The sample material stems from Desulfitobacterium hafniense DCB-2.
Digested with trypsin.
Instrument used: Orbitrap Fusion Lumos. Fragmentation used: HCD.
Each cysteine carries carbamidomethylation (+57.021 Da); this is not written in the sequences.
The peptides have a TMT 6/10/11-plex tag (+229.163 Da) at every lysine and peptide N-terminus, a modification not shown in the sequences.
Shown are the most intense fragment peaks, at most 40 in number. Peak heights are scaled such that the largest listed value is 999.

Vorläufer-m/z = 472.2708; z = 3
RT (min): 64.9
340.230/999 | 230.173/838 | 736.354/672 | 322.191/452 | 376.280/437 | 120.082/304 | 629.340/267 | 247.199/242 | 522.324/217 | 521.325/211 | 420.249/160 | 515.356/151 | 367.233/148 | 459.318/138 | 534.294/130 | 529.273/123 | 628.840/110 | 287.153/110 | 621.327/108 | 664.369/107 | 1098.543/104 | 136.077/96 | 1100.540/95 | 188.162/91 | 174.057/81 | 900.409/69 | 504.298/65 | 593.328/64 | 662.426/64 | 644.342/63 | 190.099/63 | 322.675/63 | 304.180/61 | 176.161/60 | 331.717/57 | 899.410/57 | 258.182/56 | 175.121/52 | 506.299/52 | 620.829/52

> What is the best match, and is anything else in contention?
W(kyn)NSDFRK
Conf.: 90%

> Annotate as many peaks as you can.
y3++ 340.23
whole tag 230.17
b4 736.35
y1 376.28
imm. F 120.08
b1 420.25
y2-NH3 515.36
b2 534.29
b3 621.33
a3 593.33
y3-NH3 662.43
int. FR 304.18
y3-NH3++ 331.72
y2-NH3++ 258.18
a2 506.30

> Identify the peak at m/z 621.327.
The ion b3 gives the peak at m/z 621.327; it corresponds to the first 3 residues (WNS), charge 1+.

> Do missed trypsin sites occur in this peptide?
The number of missed sites is 1: after R6.